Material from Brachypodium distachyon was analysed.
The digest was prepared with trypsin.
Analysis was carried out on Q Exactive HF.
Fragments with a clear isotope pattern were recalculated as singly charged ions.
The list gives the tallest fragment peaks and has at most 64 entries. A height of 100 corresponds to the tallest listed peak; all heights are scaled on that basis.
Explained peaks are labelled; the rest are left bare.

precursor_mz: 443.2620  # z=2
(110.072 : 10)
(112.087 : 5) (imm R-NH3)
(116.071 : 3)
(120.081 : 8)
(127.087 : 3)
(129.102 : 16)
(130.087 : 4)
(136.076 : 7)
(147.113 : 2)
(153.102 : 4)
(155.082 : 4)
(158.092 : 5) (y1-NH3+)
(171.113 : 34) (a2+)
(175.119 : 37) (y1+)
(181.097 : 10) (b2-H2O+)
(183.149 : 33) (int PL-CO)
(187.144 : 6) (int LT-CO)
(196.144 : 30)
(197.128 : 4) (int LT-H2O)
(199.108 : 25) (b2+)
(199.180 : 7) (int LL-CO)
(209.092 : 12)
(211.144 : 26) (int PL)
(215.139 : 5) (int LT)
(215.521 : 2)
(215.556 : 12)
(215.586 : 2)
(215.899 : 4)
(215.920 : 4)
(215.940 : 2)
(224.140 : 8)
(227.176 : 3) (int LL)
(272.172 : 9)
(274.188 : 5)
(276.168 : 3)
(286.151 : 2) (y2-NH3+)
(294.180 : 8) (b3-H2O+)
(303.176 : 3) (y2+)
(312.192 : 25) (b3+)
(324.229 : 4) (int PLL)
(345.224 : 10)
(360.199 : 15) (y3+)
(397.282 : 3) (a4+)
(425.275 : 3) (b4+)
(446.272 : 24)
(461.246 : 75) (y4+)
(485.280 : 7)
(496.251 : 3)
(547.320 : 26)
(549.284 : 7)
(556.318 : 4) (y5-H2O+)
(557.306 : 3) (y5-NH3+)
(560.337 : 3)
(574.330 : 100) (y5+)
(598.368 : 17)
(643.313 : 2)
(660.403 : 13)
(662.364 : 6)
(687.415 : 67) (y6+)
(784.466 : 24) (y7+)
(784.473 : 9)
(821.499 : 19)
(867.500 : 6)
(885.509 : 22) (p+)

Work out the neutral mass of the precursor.
First m/z − 1.00728, then × 2: 884.509 Da.

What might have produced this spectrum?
{"TPLLTGQR": "secure"}

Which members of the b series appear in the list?
b2, b3 and b4.

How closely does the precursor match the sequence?
We calculate m/z 443.2613, so the error is +1.7 ppm.

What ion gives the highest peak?
Ion y5+ is the peak at m/z 574.330: the last 5 residues (LTGQR), charge 1+.

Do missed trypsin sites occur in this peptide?
There are none.